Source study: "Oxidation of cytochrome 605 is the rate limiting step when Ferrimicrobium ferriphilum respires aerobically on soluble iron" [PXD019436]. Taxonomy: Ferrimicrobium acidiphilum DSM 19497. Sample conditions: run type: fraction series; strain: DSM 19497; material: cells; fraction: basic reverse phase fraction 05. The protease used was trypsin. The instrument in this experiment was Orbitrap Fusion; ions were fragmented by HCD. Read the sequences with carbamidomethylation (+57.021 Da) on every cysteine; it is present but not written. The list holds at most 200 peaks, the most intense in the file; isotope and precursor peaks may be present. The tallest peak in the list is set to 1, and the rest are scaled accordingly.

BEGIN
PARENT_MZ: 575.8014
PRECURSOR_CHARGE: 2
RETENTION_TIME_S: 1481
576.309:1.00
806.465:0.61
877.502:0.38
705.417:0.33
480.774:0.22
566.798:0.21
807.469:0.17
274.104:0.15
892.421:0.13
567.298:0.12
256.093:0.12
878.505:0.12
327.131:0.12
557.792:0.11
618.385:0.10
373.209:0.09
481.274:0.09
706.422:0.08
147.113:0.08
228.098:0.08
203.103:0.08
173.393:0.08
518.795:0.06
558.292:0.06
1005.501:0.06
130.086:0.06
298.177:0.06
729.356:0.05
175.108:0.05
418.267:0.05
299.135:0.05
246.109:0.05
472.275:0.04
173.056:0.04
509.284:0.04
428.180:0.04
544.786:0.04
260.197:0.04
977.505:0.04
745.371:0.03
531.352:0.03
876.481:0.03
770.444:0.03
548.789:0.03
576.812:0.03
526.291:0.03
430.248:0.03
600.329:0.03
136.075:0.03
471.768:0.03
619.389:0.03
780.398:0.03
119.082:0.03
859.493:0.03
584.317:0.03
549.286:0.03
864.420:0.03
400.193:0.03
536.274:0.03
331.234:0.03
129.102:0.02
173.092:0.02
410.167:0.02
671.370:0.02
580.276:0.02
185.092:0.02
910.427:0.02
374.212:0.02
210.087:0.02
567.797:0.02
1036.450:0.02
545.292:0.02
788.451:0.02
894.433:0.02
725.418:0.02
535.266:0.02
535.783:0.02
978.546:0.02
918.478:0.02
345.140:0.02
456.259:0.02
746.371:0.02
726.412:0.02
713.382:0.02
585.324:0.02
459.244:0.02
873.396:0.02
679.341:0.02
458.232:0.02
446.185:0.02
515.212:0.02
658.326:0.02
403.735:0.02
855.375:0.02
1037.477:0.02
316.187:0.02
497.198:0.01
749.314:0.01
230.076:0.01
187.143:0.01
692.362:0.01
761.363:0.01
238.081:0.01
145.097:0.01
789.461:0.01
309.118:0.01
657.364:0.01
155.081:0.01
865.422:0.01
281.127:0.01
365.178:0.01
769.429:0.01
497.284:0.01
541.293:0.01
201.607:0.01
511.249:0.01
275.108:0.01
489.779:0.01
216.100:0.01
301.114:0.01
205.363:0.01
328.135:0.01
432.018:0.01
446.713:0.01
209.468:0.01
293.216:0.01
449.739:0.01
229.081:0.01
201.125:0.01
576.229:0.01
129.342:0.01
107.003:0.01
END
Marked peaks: 147.113 [y1], 260.197 [y2], 331.234 [y3], 418.267 [y4], 531.352 [y5], 618.385 [y6], 705.417 [y7], 806.465 [y8], 403.735 [y8++], 877.502 [y9], 978.546 [y10], 489.779 [y10++], 173.056 [b2], 274.104 [b3], 345.140 [b4], 446.185 [b5], 129.102 [y1-H2O], 130.086 [y1-NH3], 788.451 [y8-H2O], 859.493 [y9-H2O], 430.248 [y9-H2O++], 480.774 [y10-H2O++], 509.284 [y11-H2O++], 256.093 [b3-H2O], 327.131 [b4-H2O], 428.180 [b5-H2O], 515.212 [b6-H2O], 873.396 [b10-H2O], 246.109 [a3], 566.798 [precursor-H2O++], 145.097 [TA-CO internal], 155.081 [TA-H2O internal], 173.092 [TA internal], 201.125 [SL internal], 275.108 [b3 M+1], 328.135 [b4-H2O M+1], 481.274 [y10-H2O++ M+1], 567.298 [precursor-H2O++ M+1], 567.797 [precursor-H2O++ M+2], 619.389 [y6 M+1], 706.422 [y7 M+1], 789.461 [y8-H2O M+1], 807.469 [y8 M+1], 878.505 [y9 M+1]
Candidate: DGTATSSLSAIK (secure)
Formula: C47H83N13O20 | Calculated monoisotopic mass: 1149.5877 Da | Error: +0.4 ppm | Measured neutral mass: 1149.588 Da